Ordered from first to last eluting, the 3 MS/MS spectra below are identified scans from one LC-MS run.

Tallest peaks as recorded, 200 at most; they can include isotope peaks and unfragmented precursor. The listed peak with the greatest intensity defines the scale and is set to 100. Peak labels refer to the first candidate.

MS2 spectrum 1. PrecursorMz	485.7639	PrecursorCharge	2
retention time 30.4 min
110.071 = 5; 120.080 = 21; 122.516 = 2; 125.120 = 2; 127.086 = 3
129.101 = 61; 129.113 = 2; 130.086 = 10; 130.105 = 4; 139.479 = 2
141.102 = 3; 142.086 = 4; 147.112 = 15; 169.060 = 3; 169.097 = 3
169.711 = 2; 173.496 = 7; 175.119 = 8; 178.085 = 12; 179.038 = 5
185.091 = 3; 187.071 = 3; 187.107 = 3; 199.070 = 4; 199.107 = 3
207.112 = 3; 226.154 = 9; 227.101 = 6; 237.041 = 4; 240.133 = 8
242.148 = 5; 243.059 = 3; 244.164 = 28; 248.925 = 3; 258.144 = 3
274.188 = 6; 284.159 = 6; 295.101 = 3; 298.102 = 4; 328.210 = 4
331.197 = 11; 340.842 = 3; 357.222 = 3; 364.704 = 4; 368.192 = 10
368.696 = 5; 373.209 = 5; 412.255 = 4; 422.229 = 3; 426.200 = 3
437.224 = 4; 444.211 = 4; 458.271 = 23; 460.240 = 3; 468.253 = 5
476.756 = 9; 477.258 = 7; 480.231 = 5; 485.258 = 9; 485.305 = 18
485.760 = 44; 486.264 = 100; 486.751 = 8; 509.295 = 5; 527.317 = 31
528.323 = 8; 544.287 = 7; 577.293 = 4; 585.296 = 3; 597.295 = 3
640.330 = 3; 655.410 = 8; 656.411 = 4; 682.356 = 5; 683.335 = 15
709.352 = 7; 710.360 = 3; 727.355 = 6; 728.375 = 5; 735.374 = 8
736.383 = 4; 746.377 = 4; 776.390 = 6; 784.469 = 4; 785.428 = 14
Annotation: 129.101 -> y(1)-18 | 130.086 -> y(1)-17 | 130.105 -> y(1)-18 M+1 | 147.112 -> y(1) | 169.060 -> b(2)-18 | 187.071 -> b(2) | 226.154 -> y(2)-18 | 244.164 -> y(2) | 331.197 -> y(3) | 476.756 -> precursor-18^2 | 477.258 -> precursor-18^2 M+1 | 485.760 -> precursor^2 | 640.330 -> b(6) | 709.352 -> b(7)-18 | 710.360 -> b(7)-18 M+1 | 727.355 -> b(7)
What it could be:
- EGDIPKSPK - good

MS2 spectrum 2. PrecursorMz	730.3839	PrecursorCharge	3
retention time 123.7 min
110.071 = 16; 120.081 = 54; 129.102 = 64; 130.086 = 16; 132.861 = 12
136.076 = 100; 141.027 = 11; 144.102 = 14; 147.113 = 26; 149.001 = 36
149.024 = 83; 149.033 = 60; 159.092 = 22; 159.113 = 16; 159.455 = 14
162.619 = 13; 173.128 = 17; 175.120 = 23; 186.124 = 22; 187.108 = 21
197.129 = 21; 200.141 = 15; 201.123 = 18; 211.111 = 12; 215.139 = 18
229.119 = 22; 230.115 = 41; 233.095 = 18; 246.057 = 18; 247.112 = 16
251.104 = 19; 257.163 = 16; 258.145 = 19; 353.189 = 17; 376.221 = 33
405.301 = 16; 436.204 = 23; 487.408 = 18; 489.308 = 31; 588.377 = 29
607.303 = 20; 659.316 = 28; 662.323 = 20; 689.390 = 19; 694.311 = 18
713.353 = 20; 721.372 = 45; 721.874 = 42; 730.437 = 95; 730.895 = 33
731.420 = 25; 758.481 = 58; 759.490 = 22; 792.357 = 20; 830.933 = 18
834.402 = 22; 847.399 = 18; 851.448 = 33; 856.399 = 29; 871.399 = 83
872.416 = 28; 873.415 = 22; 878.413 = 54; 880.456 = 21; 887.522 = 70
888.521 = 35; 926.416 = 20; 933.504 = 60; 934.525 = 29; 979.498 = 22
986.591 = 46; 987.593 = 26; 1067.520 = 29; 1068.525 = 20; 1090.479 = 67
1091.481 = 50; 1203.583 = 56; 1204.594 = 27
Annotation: 129.102 -> y(1)-18 | 130.086 -> y(1)-17 | 147.113 -> y(1) | 257.163 -> y(2)-18 | 258.145 -> y(2)-17 | 376.221 -> y(3) | 489.308 -> y(4) | 588.377 -> y(5) | 758.481 -> y(7) | 759.490 -> y(7) M+1 | 887.522 -> y(8) | 888.521 -> y(8) M+1 | 986.591 -> y(9) | 987.593 -> y(9) M+1 | 1090.479 -> b(10) | 1091.481 -> b(10) M+1
What it could be:
- KLGGTIDDC(cm)ELVEGLVLTQK - good

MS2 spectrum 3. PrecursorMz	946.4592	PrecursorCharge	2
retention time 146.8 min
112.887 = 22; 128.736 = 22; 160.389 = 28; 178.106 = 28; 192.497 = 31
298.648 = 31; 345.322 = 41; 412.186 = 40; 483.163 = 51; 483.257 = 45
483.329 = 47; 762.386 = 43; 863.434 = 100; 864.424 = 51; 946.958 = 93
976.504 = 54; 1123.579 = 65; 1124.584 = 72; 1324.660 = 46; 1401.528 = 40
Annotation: 412.186 -> internal PENA | 762.386 -> y(6) | 863.434 -> y(7) | 976.504 -> y(8) | 1123.579 -> y(9) | 1124.584 -> y(9) M+1
What it could be:
- IDPENAEFLTALC(cm)ELR - good

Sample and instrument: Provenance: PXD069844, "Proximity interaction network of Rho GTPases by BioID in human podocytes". Sample origin: Homo sapiens. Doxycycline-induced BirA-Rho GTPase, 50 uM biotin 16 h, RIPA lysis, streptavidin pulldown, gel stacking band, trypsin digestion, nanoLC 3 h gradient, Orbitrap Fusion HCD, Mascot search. The sample: material: immortalized podocytes, streptavidin pulldown; treatment: BioID bait Rac1; genotype: nucleotide-free mutant. Proteolytic enzyme: trypsin. The instrument used was Orbitrap Fusion.